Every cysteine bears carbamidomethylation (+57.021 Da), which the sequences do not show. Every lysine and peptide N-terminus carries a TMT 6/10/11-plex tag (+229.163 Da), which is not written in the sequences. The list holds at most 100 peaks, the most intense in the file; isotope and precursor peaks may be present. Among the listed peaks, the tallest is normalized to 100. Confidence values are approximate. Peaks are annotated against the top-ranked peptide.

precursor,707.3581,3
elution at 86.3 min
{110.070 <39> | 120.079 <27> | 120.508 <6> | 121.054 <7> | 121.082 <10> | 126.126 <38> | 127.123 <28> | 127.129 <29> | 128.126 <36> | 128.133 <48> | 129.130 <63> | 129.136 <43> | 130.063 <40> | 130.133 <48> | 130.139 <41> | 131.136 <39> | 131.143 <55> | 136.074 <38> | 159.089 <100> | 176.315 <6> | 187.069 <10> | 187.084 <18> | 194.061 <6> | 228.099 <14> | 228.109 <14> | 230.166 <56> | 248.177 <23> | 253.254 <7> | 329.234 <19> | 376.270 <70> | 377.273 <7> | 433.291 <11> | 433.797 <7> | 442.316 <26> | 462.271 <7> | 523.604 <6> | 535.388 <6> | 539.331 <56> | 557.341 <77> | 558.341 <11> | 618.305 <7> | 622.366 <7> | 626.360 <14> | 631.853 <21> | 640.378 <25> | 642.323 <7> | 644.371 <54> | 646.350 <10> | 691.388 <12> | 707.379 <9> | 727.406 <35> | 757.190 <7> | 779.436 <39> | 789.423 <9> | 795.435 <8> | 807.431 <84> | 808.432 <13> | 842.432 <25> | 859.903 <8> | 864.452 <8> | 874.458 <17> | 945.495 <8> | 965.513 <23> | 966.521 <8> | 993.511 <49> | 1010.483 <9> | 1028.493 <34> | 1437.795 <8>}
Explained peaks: 376.270 is y1 | 539.331 is y2 | 640.378 is y3 | 727.406 is y4 | 842.432 is y5 | 1028.493 is y7 | 329.234 is b1 | 442.316 is b2 | 557.341 is b3 | 644.371 is b4 | 807.431 is b5 | 993.511 is b6 | 622.366 is y3-H2O | 1010.483 is y7-H2O | 626.360 is b4-H2O | 789.423 is b5-H2O | 779.436 is a5 | 965.513 is a6 | 187.069 is internal-GE | 136.074 is immonium Y | 159.089 is immonium W | 230.166 is intact tag | 126.126 is reporter | 127.123 is reporter | 127.129 is reporter | 128.126 is reporter | 128.133 is reporter | 129.130 is reporter | 129.136 is reporter | 130.133 is reporter | 130.139 is reporter | 131.136 is reporter | 131.143 is reporter | 377.273 is y1 isotope | 558.341 is b3 isotope | 808.432 is b5 isotope | 966.521 is a6 isotope
Top hit: VLN[Deamidated]SYWVGEDSTYK (confidence 99%)
Molecular formula: C92[13C]8H148N18[15N]2O30
Monoisotopic mass: 2119.0879 Da
Bond coverage: 12 of 13
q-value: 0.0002
From protein: Large ribosomal subunit protein eL15 (Rpl15, Q9CZM2)
Location: 115-128
Precursor neutral mass: 2119.052 Da
Residues the ladder does not order: G8-E9

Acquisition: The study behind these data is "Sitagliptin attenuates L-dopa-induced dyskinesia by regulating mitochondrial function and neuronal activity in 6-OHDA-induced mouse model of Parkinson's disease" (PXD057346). Biological source: Mus musculus. Sample details: run type: fraction series; material: striatum; mixed conditions: vehicle + L-dopa and sitagliptin + L-dopa; fraction: fraction 07. Digestion was done with trypsin. Fragment spectra were generated by HCD and measured on Orbitrap Exploris 240.